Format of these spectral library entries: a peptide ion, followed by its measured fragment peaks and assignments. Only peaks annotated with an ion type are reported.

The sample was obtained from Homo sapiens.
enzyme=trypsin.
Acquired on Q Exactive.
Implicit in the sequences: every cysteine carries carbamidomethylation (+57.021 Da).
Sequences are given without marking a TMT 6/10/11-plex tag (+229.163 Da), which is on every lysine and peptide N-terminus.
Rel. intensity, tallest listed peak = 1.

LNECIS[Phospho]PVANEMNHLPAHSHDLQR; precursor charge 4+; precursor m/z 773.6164
BEGIN PEAKS
[110.07,0.655] imm(H)
[133.04,0.104] imm(C(cam))
[175.12,0.133] y1
[230.17,0.179] intact tag
[244.09,0.087] internal NE
[252.11,0.077] internal NH
[266.15,0.080] y4^2
[343.25,0.155] b1
[416.26,0.286] y3
[457.30,0.263] b2
[530.76,0.073] y9^2
[531.29,0.092] y4
[558.34,0.180] a3
[586.34,0.551] b3
[645.27,0.076] internal PAHSHD
[668.34,0.097] y5
[718.37,0.234] a4
[746.37,0.497] b4
[755.38,0.200] y6
[892.43,0.102] y7
[928.47,0.255] b6-98
[963.47,0.068] y8
[1043.50,0.095] y9-17
[1060.52,1.000] y9
[1124.59,0.069] b8-98
[1173.61,0.121] y10
END PEAKS
Confidence in the match: 0.99

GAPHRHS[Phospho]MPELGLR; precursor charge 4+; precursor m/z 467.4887
BEGIN PEAKS
[110.07,0.542] imm(H)
[112.09,0.294] imm(R-17)
[158.09,0.347] y1-17
[175.12,0.957] y1
[199.11,0.198] internal PE-28
[227.10,0.255] internal PE
[230.17,0.475] intact tag
[287.19,0.293] b1
[328.20,0.183] y3-17
[330.23,0.260] a2
[345.22,0.431] y3
[358.23,0.674] b2
[374.72,0.405] b5^2
[458.31,0.580] y4
[477.76,1.000] b7-98^2
[543.28,0.333] b8-98^2
[569.34,0.240] y5-18
[587.35,0.360] y5
[592.34,0.262] b4
[684.40,0.302] y6
END PEAKS
Confidence in the match: 0.99

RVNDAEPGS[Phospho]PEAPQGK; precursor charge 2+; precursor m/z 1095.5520
BEGIN PEAKS
[230.17,0.794] intact tag
[376.28,0.242] y1
[386.27,0.183] b1
[433.30,0.271] y2
[599.38,0.169] b3
[658.41,1.000] y4
[697.38,0.346] b4-17
[714.41,0.981] b4
[729.44,0.442] y5
[886.49,0.203] a6
[897.46,0.209] b6-17
[914.49,0.414] b6
[955.54,0.391] y7
[1024.57,0.124] y8-98
[1046.56,0.122] parent-98^2
[1137.58,0.390] b9-98
END PEAKS
Confidence in the match: 0.99

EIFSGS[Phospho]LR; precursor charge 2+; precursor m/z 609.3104
BEGIN PEAKS
[112.09,0.101] imm(R-17)
[120.08,0.318] imm(F)
[158.09,0.244] y1-17
[175.12,0.775] y1
[230.17,0.632] intact tag
[288.20,0.216] y2
[331.22,0.356] a1
[359.21,0.717] b1
[444.30,0.203] a2
[472.30,0.527] b2
[501.28,0.110] y5-98
[560.32,1.000] parent-98^2
[591.37,0.121] a3
[619.36,0.405] b3
[648.35,0.189] y6-98
[678.40,0.081] a4
[706.40,0.306] b4
[761.43,0.361] y7-98
[763.42,0.126] b5
[832.44,0.147] b6-98
END PEAKS
Confidence in the match: 0.99